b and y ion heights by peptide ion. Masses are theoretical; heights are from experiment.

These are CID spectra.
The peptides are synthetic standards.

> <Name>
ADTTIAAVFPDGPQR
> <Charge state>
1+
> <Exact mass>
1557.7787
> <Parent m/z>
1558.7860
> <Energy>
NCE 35
457.252 [1000] <y4>
669.331 [50] <y6>
816.400 [30] <y7>
915.468 [10] <y8>
986.505 [30] <y9>
987.515 [50] <b10>
1057.542 [20] <y10>
1170.627 [20] <y11>
1271.674 [10] <y12>
1372.722 [460] <y13>

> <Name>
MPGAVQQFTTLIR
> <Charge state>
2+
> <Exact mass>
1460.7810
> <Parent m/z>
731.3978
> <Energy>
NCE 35
229.101 [20] <b2>
286.122 [40] <b3>
288.203 [30] <y2>
357.159 [80] <b4>
375.729 [20] <y6(2+)>
401.287 [50] <y3>
439.758 [20] <y7(2+)>
456.228 [120] <b5>
502.335 [170] <y4>
503.788 [40] <y8(2+)>
553.322 [30] <y9(2+)>
584.286 [100] <b6>
588.840 [30] <y10(2+)>
603.382 [180] <y5>
617.351 [90] <y11(2+)>
665.878 [1000] <y12(2+)>
712.345 [180] <b7>
750.451 [220] <y6>
859.413 [60] <b8>
878.509 [360] <y7>
960.461 [90] <b9>
1006.568 [660] <y8>
1061.508 [10] <b10>
1105.636 [350] <y9>
1174.593 [50] <b11>
1176.674 [70] <y10>
1233.695 [170] <y11>
1287.677 [70] <b12>
1330.748 [60] <y12>

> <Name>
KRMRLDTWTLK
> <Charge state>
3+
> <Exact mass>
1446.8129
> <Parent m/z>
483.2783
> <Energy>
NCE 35
147.113 [85] <y1>
260.197 [53] <y2>
285.203 [11] <b2>
286.676 [43] <b4(2+)>
343.218 [21] <b5(2+)>
361.245 [32] <y3>
382.203 [32] <y6(2+)>
400.732 [564] <b6(2+)>
438.745 [11] <y7(2+)>
451.255 [21] <b7(2+)>
516.795 [11] <y8(2+)>
544.295 [96] <b8(2+)>
547.324 [21] <y4>
572.345 [21] <b4>
582.316 [74] <y9(2+)>
594.819 [330] <b9(2+)>
648.372 [213] <y5>
651.361 [1000] <b10(2+)>
660.366 [287] <y10(2+)>
763.398 [11] <y6>
800.456 [21] <b6>
876.483 [21] <y7>

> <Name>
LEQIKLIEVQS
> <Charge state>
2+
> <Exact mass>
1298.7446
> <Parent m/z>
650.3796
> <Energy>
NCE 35
234.108 [120] <y2>
243.134 [50] <b2>
333.177 [90] <y3>
371.193 [100] <b3>
408.745 [10] <y7(2+)>
462.219 [250] <y4>
484.277 [190] <b4>
529.316 [90] <y9(2+)>
533.829 [180] <b9(2+)>
575.304 [100] <y5>
593.838 [40] <y10(2+)>
597.858 [1000] <b10(2+)>
612.372 [130] <b5>
688.388 [80] <y6>
725.456 [130] <b6>
816.483 [140] <y7>
838.540 [940] <b7>
929.567 [70] <y8>
967.582 [390] <b8>
1057.625 [70] <y9>
1066.651 [630] <b9>

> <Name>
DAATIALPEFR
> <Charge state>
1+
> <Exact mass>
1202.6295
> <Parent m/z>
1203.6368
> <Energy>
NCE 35
543.277 [10] <b6>
548.283 [50] <y4>
661.367 [20] <y5>
732.404 [20] <y6>
845.488 [30] <y7>
946.536 [20] <y8>
1017.573 [30] <y9>
1088.610 [1000] <y10>